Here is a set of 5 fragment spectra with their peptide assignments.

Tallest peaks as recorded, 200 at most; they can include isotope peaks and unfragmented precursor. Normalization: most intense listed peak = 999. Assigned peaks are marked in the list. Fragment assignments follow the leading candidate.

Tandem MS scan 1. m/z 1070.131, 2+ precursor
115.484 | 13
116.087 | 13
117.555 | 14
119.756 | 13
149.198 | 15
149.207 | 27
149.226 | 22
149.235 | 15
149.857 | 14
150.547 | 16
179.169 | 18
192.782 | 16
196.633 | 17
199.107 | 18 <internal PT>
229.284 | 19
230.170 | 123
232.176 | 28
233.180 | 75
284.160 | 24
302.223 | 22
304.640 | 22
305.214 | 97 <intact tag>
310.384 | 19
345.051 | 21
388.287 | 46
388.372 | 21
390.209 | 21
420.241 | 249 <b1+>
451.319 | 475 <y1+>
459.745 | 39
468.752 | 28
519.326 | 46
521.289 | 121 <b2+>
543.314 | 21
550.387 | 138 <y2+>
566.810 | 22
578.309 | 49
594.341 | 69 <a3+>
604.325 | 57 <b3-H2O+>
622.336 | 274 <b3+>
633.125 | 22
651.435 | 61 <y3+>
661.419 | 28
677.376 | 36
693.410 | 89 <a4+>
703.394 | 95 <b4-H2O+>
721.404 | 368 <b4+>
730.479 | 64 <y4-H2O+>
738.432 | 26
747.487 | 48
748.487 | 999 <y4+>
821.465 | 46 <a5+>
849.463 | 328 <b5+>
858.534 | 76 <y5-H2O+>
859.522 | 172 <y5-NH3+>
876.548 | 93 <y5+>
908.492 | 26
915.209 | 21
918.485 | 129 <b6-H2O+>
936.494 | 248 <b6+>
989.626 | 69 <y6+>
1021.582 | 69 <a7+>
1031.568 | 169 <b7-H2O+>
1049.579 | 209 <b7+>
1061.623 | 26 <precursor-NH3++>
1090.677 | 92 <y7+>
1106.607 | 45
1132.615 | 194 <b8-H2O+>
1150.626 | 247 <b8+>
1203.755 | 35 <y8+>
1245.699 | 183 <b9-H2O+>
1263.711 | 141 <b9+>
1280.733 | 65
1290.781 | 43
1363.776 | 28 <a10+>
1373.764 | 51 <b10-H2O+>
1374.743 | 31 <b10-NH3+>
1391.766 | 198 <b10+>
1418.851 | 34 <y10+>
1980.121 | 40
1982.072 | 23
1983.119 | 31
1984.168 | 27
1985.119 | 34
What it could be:
  [TMTpro]-DTTVQSLTLQPTVK[TMTpro] [very high]
Backbone bonds with an ion: 13 of 13

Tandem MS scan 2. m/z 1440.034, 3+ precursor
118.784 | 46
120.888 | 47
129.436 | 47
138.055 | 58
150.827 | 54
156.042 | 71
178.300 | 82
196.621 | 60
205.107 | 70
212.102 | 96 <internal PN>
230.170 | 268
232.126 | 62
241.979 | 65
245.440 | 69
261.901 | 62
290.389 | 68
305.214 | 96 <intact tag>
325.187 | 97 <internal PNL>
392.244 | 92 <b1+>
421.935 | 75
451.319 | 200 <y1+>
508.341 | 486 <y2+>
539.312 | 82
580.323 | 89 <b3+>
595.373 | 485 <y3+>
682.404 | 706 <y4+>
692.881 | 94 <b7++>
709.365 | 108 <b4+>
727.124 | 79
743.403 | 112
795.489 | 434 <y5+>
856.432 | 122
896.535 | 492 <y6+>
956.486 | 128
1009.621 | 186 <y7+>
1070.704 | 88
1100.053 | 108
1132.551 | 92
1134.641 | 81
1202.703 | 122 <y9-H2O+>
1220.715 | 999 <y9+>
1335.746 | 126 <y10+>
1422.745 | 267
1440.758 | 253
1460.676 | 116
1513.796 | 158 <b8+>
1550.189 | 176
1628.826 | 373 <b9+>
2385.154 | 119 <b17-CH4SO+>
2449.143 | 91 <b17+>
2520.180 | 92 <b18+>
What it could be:
  [+304.2071]-STSENK[+304.2071]EEDM[+15.9949]LSGTEADAGC[+45.9877]GLSDPNLTLSSGK[+304.2071] [high]

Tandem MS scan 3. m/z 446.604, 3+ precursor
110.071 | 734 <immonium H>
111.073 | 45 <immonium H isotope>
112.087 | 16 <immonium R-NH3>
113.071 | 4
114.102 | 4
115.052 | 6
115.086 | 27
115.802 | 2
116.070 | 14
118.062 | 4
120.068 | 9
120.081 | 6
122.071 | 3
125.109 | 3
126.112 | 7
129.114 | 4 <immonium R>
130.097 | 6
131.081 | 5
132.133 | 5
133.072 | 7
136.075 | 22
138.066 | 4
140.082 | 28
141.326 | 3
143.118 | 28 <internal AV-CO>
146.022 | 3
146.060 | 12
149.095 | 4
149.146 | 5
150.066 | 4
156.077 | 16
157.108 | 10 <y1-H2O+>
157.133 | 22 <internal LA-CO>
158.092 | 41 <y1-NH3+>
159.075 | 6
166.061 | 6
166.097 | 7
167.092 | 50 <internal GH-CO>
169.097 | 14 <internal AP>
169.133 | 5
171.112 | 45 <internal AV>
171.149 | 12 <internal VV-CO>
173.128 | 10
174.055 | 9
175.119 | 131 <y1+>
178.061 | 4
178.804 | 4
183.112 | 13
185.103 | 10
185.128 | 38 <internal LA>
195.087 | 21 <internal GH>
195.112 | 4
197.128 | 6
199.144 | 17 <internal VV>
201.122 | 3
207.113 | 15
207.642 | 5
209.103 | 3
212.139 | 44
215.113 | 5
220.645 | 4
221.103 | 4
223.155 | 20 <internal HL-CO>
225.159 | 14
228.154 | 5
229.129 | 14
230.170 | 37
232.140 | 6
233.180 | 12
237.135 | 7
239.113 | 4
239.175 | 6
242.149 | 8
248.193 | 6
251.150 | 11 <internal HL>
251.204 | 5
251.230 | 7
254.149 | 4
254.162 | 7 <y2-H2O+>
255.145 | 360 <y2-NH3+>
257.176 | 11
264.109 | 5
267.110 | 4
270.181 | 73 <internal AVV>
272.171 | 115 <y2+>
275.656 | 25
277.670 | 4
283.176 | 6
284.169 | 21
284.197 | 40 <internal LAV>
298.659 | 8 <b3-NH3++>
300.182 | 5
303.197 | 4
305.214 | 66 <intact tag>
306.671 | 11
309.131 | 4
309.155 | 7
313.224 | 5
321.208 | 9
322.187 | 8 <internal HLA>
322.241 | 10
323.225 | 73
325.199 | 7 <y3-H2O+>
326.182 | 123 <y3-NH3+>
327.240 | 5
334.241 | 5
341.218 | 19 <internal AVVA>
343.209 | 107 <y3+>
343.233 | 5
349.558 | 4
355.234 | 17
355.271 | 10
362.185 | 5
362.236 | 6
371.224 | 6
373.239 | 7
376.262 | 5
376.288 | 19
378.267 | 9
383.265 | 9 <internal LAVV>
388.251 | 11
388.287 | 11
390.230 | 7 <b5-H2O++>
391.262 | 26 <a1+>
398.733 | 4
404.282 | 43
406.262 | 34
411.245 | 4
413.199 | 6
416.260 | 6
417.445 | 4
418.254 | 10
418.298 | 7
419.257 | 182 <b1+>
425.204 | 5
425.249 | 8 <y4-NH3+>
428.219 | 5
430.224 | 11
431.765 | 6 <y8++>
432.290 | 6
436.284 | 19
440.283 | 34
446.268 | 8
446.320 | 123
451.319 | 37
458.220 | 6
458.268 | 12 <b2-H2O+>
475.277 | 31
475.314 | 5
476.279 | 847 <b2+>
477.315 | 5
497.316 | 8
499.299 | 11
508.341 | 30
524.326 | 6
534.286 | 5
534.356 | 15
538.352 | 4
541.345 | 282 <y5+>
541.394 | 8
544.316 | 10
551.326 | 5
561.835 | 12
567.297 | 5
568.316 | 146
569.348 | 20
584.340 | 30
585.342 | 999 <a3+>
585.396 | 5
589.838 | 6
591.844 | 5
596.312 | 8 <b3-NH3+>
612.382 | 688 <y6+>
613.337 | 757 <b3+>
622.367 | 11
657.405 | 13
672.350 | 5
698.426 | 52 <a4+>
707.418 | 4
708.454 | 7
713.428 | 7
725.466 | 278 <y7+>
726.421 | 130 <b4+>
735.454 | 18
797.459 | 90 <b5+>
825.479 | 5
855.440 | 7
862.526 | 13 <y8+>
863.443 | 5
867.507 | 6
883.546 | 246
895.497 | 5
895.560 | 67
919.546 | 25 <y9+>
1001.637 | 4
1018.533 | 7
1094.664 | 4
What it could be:
  [TMTpro]-NGHLAVVAPR [very high]
Backbone bonds with an ion: 8 of 9

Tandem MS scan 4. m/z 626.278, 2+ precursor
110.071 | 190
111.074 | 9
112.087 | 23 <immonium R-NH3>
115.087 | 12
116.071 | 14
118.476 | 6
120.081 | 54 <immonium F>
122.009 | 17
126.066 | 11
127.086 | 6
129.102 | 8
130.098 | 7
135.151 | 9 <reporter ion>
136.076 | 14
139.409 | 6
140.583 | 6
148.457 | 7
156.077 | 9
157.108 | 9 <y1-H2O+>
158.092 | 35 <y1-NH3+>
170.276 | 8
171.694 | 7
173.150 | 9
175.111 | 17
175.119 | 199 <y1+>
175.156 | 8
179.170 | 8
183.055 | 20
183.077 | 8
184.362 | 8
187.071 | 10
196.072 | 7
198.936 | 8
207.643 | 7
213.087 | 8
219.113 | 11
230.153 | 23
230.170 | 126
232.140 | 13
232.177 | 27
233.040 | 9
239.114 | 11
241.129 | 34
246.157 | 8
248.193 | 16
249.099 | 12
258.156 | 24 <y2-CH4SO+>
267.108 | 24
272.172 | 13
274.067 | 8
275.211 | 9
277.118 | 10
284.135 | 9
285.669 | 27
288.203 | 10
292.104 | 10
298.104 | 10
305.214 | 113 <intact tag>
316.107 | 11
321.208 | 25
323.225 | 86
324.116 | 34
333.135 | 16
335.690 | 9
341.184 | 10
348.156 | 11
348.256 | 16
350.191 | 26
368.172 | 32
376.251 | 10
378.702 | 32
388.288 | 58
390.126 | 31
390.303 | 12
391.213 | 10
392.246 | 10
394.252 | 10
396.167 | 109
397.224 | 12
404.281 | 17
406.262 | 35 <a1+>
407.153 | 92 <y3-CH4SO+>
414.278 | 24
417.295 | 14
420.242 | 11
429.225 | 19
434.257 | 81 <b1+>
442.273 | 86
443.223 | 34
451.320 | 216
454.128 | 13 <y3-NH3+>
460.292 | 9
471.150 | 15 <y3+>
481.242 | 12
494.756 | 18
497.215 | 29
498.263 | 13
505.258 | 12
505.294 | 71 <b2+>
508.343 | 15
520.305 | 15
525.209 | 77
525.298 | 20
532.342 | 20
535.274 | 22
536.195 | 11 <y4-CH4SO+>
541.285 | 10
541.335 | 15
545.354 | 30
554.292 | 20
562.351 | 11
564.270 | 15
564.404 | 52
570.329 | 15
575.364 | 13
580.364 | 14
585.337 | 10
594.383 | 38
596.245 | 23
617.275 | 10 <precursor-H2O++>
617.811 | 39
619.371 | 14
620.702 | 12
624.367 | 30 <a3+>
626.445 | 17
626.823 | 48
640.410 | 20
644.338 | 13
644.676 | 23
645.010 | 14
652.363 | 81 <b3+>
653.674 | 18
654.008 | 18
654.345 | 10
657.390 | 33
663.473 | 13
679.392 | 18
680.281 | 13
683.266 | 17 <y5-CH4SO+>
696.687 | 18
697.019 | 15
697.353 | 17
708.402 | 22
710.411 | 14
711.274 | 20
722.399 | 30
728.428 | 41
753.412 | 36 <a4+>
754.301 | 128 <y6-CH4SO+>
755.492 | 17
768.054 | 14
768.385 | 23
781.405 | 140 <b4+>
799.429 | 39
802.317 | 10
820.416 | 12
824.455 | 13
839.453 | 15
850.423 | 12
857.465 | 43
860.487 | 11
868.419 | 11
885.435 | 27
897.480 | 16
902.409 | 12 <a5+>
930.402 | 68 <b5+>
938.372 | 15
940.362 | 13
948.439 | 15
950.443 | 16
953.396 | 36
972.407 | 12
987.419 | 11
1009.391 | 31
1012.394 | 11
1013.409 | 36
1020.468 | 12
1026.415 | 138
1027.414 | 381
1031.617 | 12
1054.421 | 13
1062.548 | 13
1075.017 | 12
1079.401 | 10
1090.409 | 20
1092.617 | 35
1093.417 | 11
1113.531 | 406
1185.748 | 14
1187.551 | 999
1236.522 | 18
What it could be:
  [+304.2071]-EAFEC[+45.9877]M[+15.9949]R [high]

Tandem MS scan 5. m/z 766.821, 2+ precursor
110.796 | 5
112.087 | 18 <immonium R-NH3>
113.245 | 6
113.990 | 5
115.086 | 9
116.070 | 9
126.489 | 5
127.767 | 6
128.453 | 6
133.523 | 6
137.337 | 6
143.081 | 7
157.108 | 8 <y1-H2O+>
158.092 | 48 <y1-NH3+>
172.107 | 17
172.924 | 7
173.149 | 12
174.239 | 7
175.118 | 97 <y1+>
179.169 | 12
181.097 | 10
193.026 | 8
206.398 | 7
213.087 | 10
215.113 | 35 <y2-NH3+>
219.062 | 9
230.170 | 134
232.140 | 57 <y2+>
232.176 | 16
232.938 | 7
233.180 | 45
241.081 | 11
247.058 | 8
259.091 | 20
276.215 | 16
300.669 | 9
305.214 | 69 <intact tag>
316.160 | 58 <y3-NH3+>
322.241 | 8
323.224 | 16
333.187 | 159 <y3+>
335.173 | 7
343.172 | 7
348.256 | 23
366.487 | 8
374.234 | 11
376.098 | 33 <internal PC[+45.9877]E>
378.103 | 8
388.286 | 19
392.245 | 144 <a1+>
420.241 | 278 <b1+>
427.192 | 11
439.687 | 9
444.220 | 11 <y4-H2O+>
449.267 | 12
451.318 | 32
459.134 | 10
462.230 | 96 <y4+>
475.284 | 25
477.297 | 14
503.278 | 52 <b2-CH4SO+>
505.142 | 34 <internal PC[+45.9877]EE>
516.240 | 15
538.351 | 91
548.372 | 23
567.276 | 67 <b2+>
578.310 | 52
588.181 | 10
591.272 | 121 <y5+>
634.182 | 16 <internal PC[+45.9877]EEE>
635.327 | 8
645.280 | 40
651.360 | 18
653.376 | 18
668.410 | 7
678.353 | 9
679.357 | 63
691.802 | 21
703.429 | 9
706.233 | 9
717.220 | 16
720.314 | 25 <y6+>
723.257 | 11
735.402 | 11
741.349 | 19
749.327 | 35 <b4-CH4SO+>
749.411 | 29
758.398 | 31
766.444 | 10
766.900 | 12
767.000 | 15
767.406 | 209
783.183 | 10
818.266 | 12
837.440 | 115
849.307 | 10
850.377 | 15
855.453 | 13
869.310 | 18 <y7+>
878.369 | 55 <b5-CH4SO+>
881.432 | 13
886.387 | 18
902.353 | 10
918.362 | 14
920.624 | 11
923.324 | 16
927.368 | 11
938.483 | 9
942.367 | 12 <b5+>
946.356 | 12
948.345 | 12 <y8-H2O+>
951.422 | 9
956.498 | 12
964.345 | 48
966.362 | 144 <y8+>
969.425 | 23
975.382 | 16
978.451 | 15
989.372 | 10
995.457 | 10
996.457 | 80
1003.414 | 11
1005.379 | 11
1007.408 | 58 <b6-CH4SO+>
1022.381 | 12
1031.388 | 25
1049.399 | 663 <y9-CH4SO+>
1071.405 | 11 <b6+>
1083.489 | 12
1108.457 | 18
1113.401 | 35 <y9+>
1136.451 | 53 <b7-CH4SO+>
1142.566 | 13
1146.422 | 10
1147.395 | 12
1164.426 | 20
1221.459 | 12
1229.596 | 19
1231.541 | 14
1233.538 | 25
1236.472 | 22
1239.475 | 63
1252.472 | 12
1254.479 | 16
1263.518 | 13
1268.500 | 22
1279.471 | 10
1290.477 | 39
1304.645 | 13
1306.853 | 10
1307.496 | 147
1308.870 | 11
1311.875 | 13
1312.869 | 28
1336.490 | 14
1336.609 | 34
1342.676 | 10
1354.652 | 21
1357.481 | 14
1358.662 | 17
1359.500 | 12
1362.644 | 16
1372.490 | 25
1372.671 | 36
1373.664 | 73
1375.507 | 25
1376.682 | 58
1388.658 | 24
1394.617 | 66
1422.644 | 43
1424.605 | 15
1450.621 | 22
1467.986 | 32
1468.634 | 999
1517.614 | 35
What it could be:
  [+304.2071]-DM[+15.9949]PC[+45.9877]EEETGR [high]

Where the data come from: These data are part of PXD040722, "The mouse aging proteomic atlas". The sample under study is from Mus musculus. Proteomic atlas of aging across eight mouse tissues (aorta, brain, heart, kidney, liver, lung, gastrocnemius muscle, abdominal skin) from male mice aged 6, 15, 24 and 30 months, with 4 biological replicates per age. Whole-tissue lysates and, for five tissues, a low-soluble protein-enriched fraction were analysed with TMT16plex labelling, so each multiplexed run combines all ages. Cleavage enzyme: trypsin. Measured on Orbitrap Fusion Lumos.